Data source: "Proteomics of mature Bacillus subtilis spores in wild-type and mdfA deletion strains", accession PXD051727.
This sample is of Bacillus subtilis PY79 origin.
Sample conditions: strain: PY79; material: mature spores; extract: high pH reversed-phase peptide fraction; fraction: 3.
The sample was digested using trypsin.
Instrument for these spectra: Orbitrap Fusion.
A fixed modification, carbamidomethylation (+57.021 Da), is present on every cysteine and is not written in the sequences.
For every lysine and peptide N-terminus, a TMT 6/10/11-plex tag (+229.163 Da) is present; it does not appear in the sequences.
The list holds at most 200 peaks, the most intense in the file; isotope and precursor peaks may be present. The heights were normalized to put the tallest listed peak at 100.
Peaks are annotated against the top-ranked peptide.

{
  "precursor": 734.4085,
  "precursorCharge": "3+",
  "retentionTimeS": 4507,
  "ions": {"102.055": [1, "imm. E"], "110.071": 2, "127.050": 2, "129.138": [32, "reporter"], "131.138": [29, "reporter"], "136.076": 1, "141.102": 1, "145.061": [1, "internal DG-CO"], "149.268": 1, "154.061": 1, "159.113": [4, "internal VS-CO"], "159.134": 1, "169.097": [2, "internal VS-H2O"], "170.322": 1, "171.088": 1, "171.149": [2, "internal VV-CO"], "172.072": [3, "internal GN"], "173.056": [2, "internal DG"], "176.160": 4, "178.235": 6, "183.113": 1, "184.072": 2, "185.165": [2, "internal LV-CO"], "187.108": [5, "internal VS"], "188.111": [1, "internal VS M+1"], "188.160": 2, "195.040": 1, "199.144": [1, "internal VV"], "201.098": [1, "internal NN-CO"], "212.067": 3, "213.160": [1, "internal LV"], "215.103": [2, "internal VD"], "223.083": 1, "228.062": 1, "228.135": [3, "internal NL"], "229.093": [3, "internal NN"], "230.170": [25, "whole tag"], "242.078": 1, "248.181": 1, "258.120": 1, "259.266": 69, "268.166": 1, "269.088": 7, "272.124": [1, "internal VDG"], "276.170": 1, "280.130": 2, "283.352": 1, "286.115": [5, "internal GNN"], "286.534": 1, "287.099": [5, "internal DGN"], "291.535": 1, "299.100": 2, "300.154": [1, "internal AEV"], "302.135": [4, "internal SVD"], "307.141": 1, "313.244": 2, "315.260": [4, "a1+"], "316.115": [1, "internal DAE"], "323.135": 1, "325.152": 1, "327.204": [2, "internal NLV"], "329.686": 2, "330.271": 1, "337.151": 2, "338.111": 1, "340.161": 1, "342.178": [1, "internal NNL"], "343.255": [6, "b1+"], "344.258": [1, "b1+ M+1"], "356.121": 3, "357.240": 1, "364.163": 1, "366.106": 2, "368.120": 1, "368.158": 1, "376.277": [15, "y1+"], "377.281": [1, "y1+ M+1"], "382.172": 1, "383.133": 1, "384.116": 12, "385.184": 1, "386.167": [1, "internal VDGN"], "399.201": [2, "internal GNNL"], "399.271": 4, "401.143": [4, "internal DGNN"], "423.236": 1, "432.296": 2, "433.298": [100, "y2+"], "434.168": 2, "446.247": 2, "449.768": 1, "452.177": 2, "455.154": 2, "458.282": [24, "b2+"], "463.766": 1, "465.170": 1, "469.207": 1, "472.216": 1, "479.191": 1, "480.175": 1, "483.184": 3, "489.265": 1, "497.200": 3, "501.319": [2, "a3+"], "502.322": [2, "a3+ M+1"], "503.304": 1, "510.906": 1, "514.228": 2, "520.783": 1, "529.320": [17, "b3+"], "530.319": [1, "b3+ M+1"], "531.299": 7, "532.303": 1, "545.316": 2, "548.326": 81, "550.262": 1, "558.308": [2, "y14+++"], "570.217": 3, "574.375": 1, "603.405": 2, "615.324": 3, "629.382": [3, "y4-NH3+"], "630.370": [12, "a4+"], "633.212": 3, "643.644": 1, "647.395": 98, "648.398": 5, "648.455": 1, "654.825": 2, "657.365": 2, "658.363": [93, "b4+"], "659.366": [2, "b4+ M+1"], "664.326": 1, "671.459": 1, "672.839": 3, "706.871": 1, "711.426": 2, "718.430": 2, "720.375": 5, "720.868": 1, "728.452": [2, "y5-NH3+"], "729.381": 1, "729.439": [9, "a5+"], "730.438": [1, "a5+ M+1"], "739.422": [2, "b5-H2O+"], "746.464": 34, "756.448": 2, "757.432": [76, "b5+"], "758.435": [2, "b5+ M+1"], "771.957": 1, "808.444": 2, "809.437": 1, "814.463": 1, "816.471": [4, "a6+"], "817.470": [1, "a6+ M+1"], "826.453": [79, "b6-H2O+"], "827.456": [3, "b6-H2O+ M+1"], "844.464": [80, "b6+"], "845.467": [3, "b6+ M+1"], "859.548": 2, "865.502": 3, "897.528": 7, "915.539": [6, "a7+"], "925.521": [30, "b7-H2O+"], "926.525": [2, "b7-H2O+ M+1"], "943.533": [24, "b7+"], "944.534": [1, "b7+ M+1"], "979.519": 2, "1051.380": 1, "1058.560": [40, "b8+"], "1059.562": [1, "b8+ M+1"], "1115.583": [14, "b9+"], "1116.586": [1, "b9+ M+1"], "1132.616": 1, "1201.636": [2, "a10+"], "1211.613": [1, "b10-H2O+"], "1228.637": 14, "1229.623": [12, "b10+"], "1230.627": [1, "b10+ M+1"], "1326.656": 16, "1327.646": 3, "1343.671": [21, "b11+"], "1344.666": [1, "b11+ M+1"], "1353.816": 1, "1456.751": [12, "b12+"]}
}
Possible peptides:
1. LDAEVSVDGNNLVVNGK 99%
Modifications: only the fixed ones
Mass error: -3.1 ppm
Matched intensity: 63%
Bonds covered: 14 of 16
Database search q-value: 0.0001
Species: Bacillus subtilis
Measured neutral mass: 2200.204 Da
Order not fixed by the main ion series: V13-N15